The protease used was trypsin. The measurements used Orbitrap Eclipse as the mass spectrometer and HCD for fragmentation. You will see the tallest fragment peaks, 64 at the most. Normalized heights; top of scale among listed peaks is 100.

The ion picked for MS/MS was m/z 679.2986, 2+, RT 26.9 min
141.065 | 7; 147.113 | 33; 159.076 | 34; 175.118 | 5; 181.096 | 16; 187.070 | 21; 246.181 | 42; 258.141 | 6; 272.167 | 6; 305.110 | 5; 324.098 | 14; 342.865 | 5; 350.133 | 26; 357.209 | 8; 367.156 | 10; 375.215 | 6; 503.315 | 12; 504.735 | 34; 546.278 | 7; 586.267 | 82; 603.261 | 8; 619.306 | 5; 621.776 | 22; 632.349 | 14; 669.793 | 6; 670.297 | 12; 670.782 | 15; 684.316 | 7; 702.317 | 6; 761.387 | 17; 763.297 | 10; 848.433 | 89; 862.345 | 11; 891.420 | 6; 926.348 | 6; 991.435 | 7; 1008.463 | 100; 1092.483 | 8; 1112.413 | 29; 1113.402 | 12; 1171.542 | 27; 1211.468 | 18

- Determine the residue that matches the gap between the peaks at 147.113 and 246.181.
  Measured gap 99.068 versus residue mass 99.068: a match to valine (V).

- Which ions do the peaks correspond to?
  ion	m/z
y1 +K	147.113
y2 +V	246.181
y3 +E	375.215
y4 +K	503.315
y5 +E	632.349
y6 +E	761.387
y7 +S	848.433
y8 +C[Carbamidomethyl]	1008.463
y8++	504.735
y9 +Y	1171.542
y9++	586.267
y10++ +A	621.776
b2 +DA	187.070
b3 +Y	350.133
b9	1112.413
b10 +V	1211.468
y3-H2O	357.209
y8-NH3	991.435
a2	159.076
precursor-H2O++	670.297
precursor-NH3++	670.782
int(YC[Carbamidomethyl])	324.098

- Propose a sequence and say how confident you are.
  DAYC[Carbamidomethyl]SEEKEVK
Confidence: near certain, 99%
Other candidates: none

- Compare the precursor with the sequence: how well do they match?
  With a calculated m/z of 679.3006, the error comes to -3.0 ppm.